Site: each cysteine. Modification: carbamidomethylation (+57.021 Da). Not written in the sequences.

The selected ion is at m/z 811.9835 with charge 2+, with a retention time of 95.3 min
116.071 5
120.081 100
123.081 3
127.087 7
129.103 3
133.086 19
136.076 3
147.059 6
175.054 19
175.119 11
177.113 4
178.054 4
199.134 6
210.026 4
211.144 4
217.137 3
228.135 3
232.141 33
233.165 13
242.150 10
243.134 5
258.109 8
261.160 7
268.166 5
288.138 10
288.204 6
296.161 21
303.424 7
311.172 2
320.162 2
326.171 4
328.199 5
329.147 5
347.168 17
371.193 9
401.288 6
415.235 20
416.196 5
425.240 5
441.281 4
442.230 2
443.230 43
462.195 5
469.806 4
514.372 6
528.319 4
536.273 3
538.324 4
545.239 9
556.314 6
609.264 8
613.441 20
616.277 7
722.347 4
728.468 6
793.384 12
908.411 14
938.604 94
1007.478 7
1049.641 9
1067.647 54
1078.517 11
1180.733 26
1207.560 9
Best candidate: [Gln->pyro-Glu]-QALFIEPLDVLILR
Posterior probability: 0.99
Could also be: none found
Mods: cyclisation to pyroglutamate on the N-terminus; Formula: C78H127N17O20; Mass error: +5.0 ppm; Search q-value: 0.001; Protein: CRISPR-associated protein (Cas_Cmr3) (NITINOP_1044, A0A0S4KNJ0); Position in protein: 8-21; Neutral mass: 1621.952 Da
Ion assignments:
116.071 5 none
120.081 100 imm F
123.081 3 none
127.087 7 none
129.103 3 none
133.086 19 none
136.076 3 none
147.059 6 none
175.054 19 none
175.119 11 y(1)
177.113 4 none
178.054 4 none
199.134 6 none
210.026 4 none
211.144 4 int PL
217.137 3 none
228.135 3 none
232.141 33 none
233.165 13 int LF-CO
242.150 10 none
243.134 5 int IE
258.109 8 none
261.160 7 int LF
268.166 5 a(3)
288.138 10 none
288.204 6 y(2)
296.161 21 b(3)
303.424 7 none
311.172 2 none
320.162 2 none
326.171 4 int PLD
328.199 5 none
329.147 5 none
347.168 17 none
371.193 9 none
401.288 6 y(3)
415.235 20 a(4)
416.196 5 none
425.240 5 int PLDV
441.281 4 none
442.230 2 none
443.230 43 b(4)
462.195 5 none
469.806 4 y(8)++
514.372 6 y(4)
528.319 4 a(5)
536.273 3 none
538.324 4 int PLDVL
545.239 9 none
556.314 6 b(5)
609.264 8 none
613.441 20 y(5)
616.277 7 none
722.347 4 none
728.468 6 y(6)
793.384 12 none
908.411 14 none
938.604 94 y(8)
1007.478 7 none
1049.641 9 y(9)-H2O
1067.647 54 y(9)
1078.517 11 none
1180.733 26 y(10)
1207.560 9 none

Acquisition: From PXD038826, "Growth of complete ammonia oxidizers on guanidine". Source species: Candidatus Nitrospira inopinata. Digestion protease: trypsin. Instrument: Q Exactive HF (fragmentation by HCD).